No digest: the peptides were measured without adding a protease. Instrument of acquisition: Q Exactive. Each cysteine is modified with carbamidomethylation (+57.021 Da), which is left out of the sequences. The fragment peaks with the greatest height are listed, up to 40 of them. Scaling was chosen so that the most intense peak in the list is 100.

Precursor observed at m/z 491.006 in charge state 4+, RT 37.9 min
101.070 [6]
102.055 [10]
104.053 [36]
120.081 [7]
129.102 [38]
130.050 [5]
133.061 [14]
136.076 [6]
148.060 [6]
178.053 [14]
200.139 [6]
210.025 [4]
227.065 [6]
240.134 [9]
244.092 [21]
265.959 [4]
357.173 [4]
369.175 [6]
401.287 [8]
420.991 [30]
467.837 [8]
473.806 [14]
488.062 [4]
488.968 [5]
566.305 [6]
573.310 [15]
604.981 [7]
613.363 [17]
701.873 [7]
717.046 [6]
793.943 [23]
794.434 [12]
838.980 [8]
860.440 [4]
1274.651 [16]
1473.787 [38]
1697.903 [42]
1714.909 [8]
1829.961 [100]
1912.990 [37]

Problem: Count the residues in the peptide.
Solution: Peptide length = 17 residues.

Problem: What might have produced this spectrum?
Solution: MDQLAKELTAEKRLEGE
Assignment confidence: almost certain

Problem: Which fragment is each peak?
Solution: y16 (1829.961); y15-NH3 (1697.903); y13 (1473.787); immonium M (104.053); y14 2+ (793.943); internal DQ (244.092); y11 (1274.651); y10 2+ (573.310); immonium E (102.055); y15 (1714.909); y12 2+ (701.873); immonium Q (101.070); y1 (148.060); internal AK (200.139); y1-H2O (130.050); internal DQL (357.173); y7 (860.440)

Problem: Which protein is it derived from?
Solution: Chromogranin-A (Chga, P26339), residues 361 to 377.

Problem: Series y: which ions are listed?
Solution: y1, y7, y10, y11, y12, y13, y14, y15 and y16.

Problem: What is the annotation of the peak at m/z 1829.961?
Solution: m/z 1829.961 = y16; the last 16 residues (DQLAKELTAEKRLEGE), charge 1+.